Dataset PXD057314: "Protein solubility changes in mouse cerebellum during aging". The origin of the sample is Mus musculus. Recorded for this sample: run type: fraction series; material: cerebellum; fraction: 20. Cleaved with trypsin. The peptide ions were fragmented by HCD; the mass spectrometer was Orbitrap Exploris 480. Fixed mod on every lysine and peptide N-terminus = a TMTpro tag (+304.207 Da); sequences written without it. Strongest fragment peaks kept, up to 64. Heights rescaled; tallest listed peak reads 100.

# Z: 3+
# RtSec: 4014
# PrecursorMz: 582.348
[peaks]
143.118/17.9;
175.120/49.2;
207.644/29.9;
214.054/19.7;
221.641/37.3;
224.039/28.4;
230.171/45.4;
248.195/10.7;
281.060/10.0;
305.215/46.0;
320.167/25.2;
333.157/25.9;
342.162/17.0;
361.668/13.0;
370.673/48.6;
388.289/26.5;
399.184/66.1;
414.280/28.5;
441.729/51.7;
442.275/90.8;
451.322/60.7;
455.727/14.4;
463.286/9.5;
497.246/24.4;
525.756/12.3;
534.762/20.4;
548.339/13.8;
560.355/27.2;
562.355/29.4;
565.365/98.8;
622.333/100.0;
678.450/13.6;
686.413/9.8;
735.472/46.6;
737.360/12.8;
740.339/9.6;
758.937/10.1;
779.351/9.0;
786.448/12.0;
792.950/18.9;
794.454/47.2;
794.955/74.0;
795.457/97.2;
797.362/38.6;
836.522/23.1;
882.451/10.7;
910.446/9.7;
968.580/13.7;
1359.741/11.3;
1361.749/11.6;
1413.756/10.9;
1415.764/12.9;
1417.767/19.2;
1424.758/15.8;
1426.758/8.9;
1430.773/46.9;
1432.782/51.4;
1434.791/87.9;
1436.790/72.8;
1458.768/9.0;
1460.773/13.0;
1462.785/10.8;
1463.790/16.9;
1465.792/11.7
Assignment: GTLKDFTAQR (90%)
Modified residues: only the fixed ones
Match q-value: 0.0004
Source protein: Nesprin-1 (Syne1, Q6ZWR6)
Location: 2295-2304
Order not shown by the fragments: G1-T2, L3-K4, F6-T7, A8-Q9
Peak annotations:
| m/z | ion |
|---|---|
| 175.120 | y1 |
| 622.333 | y5 |
| 737.360 | y6 |
| 463.286 | b2 |
| 562.355 | b5(2+) |
| 686.413 | b7(2+) |
| 305.215 | intact tag |